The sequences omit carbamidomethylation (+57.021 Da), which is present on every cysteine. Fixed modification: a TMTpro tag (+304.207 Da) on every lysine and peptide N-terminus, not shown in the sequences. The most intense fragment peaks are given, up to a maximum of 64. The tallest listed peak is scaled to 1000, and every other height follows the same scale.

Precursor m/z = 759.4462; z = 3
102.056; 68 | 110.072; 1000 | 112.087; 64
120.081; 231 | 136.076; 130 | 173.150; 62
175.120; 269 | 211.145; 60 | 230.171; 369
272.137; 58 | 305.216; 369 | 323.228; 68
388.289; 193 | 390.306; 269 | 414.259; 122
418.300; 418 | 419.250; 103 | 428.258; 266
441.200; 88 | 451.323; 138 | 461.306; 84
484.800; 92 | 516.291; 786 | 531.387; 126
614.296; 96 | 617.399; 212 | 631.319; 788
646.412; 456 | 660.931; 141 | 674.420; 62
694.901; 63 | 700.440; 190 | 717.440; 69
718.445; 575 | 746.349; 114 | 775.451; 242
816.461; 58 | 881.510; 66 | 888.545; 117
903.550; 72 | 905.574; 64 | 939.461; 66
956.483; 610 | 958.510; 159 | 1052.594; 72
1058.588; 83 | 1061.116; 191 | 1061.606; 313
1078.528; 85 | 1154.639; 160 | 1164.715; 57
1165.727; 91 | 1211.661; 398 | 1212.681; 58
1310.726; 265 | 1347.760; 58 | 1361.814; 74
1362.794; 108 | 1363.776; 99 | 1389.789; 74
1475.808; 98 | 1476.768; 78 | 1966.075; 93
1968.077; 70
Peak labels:
175.120,y1 +R
516.291,y4 +LNN
631.319,y5 +D
746.349,y6 +D
956.483,y8 +PL
694.901,y9++ +K
418.300,b1 +I
531.387,b2 +L
646.412,b3 +D
775.451,b4 +E
888.545,b5 +I
660.931,b6++ +K
272.137,y2-NH3
614.296,y5-NH3
939.461,y8-NH3
700.440,b7-H2O++
390.306,a1
441.200,int. PLDD
102.056,E immonium
112.087,R-NH3 immonium
305.216,tag ion
Top hit: ILDEIKPLDDLNNR [99%]
Modified residues: only the fixed ones; Calculated monoisotopic mass: 2275.3033 Da; Matched intensity: 44%; Protein: Sodium channel protein type 1 subunit alpha (Scn1a, A2APX8); Organism: Mus musculus; Observed mass: 2275.317 Da

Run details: Sample organism: Mus musculus. Recorded for this sample: material: medial prefrontal cortex. enzyme=trypsin. The mass spectrometer was Orbitrap Fusion Lumos.